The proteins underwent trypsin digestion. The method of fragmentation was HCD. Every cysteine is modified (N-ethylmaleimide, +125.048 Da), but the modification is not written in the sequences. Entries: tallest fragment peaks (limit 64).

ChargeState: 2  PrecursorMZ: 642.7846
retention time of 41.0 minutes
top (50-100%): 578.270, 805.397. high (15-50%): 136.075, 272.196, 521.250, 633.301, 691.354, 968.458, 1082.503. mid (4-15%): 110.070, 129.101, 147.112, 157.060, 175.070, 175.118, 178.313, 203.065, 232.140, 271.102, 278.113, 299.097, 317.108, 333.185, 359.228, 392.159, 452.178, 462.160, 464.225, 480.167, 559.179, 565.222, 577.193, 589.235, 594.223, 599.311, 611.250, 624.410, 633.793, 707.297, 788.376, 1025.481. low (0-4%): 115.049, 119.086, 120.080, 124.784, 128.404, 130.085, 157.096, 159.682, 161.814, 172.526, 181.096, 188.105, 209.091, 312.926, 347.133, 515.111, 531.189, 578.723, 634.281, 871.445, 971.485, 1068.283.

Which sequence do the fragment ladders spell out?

Given a precursor m/z of 642.7846 and a charge of 2+, the neutral mass equals 1283.555 Da.

y ions: C-terminus first, starting mass water plus a proton (19.018):
y1 175.118: +156.100 = R
y2 232.140: +57.022 = G
y3 333.185: +101.045 = T
y4 464.225: +131.040 = M
y5 521.250: +57.025 = G
y6 578.270: +57.020 = G
y7 691.354: +113.084 = L/I
y8 805.397: +114.043 = N
y9 968.458: +163.061 = Y
y10 1025.481: +57.023 = G
y11 1082.503: +57.022 = G
The gap from the last y ion to the whole peptide (MH+) is 202.06, which corresponds to possibly A + M, or D + S (order not shown)

Reading the b ions from the N-terminus, with a proton (1.007) as the start:
b2 203.065: +202.058 = possibly A + M, or D + S (order not shown)
b? 317.108: +114.043 = possibly N, or G + G
b? 480.167: +163.059 = Y
b? 707.297: +227.130 = possibly A + R, or L/I + N, or Q + V (order not shown)

From these steps alone: [gap 202.058]GGYNLGGMTGR. Mass does not tell L from I, so L stands for either.

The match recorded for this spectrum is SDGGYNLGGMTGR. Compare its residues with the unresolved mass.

202.058: SD, 202.059 by calculation
Whole peptide: calculated 1283.556 Da, measured 1283.555.

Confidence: high, 99%
Assigned peaks: 175.12 = y1, 232.14 = y2, 333.19 = y3, 464.23 = y4, 521.25 = y5, 578.27 = y6, 691.35 = y7, 805.40 = y8, 968.46 = y9, 1025.48 = y10, 1082.50 = y11, 203.07 = b2, 317.11 = b4, 480.17 = b5, 707.30 = b7, 788.38 = y8-NH3, 299.10 = b4-H2O, 462.16 = b5-H2O, 577.19 = b6-NH3, 175.07 = a2, 452.18 = a5, 115.05 = int. GG, 278.11 = int. YN, 392.16 = int. GGYN, 136.08 = immonium Y